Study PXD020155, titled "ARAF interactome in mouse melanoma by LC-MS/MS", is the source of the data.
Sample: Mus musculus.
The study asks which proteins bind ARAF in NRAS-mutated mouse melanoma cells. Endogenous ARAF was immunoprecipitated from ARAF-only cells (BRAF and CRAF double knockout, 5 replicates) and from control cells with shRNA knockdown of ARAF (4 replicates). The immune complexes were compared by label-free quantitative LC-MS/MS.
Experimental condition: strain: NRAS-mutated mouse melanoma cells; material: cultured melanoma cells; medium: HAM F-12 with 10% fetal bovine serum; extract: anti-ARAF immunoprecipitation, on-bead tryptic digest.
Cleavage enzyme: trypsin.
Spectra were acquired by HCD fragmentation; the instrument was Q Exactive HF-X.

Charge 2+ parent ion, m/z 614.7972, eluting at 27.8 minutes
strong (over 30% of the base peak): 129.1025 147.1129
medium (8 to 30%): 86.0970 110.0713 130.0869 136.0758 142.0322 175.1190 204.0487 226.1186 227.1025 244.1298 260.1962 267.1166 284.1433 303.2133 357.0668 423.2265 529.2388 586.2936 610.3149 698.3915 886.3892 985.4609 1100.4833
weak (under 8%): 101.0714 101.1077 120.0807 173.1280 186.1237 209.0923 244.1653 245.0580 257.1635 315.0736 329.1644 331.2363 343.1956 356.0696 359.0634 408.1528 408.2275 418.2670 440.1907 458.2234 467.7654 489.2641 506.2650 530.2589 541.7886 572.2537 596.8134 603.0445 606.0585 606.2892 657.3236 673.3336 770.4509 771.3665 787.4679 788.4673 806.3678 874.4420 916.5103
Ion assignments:
147.1129  y1 +K
260.1962  y2 +I
423.2265  y3 +M[Dioxidation]
586.2936  y4 +Y
657.3236  y5 +A
329.1644  y5^2
771.3665  y6 +N
886.3892  y7 +D
985.4609  y8 +V
1100.4833  y9 +D
244.1298  b2 +KD
343.1956  b3 +V
458.2234  b4 +D
806.3678  b7 +NAY
129.1025  y1-18
130.0869  y1-17
226.1186  b2-18
227.1025  b2-17
101.1077  a1
606.2892  prec-17^2
86.0970  imm. L/I
136.0758  imm. Y
Peptide call: KDVDNAYM[Dioxidation]IK [0.90]
Matched intensity: 52% | Cleavages seen: 9 of 9 | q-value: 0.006 | Organism: Homo sapiens | Neutral mass: 1227.580 Da